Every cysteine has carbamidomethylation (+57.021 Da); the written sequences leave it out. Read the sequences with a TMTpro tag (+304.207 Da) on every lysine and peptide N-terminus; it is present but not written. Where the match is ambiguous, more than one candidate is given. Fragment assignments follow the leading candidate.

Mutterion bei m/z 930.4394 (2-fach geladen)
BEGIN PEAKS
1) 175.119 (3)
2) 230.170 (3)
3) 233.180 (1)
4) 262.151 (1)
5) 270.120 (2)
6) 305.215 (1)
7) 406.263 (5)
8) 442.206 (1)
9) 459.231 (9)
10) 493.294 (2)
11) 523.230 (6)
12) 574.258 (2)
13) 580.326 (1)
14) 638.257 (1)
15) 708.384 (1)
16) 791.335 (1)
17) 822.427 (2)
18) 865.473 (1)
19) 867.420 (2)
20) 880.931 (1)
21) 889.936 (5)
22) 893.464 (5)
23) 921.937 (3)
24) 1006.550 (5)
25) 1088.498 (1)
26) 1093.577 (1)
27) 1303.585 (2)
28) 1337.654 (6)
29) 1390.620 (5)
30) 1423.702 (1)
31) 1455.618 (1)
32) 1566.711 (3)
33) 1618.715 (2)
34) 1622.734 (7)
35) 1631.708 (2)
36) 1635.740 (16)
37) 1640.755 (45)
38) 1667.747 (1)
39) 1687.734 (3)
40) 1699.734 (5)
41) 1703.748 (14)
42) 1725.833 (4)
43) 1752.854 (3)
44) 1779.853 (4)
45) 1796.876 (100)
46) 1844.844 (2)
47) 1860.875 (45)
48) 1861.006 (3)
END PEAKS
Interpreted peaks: 175.119 [y1] | 262.151 [y2] | 523.230 [y4] | 638.257 [y5] | 406.263 [b1] | 493.294 [b2] | 580.326 [b3] | 708.384 [b4] | 822.427 [b5] | 893.464 [b6] | 1006.550 [b7] | 1093.577 [b8] | 1337.654 [b10] | 459.231 [y4-CH4SO] | 574.258 [y5-CH4SO] | 1088.498 [y10-CH4SO] | 1303.585 [y12-CH4SO] | 1390.620 [y13-CH4SO] | 1667.747 [b13-H2O] | 865.473 [a6] | 305.215 [intact tag]
Proposed peptide: TSSQNALSEDNM[+15.9949]SR - very likely
Elemental formula: C66[13C]7H123N21[15N]2O31S
Share of listed intensity explained: 19%
Cleavages seen: 12 of 13
Protein: Protein phosphatase 1 regulatory subunit (PPP1R12B, A0A9F5N2M2)
Residues: 439-452
Taxon: Python bivittatus
Neutral mass: 1858.864 Da

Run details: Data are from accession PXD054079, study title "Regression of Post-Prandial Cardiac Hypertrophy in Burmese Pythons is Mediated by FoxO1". The sample derives from Python bivittatus. Conditions of this sample: material: heart ventricle tissue; mixed: pooled feeding timepoints (TMT multiplex). Protein digestion was performed with trypsin. Mass spectrometer: Q Exactive HF-X. Peaks come from MaxQuant's processed lists, in which most multiply charged fragments are given as 1+.